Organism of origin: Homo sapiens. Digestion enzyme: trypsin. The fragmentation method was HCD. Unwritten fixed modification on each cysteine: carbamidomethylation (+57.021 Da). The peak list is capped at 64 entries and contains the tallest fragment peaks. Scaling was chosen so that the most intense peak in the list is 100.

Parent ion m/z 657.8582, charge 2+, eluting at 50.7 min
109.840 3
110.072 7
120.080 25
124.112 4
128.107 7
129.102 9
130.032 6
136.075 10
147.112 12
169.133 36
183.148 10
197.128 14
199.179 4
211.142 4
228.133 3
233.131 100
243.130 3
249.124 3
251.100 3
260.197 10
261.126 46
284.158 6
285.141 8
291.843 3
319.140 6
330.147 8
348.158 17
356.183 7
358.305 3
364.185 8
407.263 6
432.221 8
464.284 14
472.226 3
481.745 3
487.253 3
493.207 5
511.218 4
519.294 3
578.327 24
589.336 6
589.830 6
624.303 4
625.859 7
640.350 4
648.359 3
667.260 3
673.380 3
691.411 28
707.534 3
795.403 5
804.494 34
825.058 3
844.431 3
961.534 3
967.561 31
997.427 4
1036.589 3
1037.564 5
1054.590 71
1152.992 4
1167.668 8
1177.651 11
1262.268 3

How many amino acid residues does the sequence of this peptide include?
The peptide has 11 residues.

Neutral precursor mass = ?
1313.702 Da, which is the difference m/z − 1.00728 multiplied by 2.

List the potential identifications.
M[Oxidation]LSYLINGFIK
Confidence: 99%

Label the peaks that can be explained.
a2 (233.131), y9 (1054.590), b2 (261.126), y7 (804.494), y8 (967.561), y6 (691.411), immonium F (120.080), y5 (578.327), b3 (348.158), y4 (464.284), b2-CH4SO (197.128), y1 (147.112), y2 (260.197), immonium Y (136.075), y1-H2O (129.102), LSY internal (364.185), y10 (1167.668), INGF internal (432.221), b3-H2O (330.147), p-CH4SO^2+ (625.859), NGF internal (319.140), y3 (407.263), b3-CH4SO (284.158), y9-NH3 (1037.564), b4-H2O (493.207), b5 (624.303), b4 (511.218), SY internal (251.100), IN internal (228.133)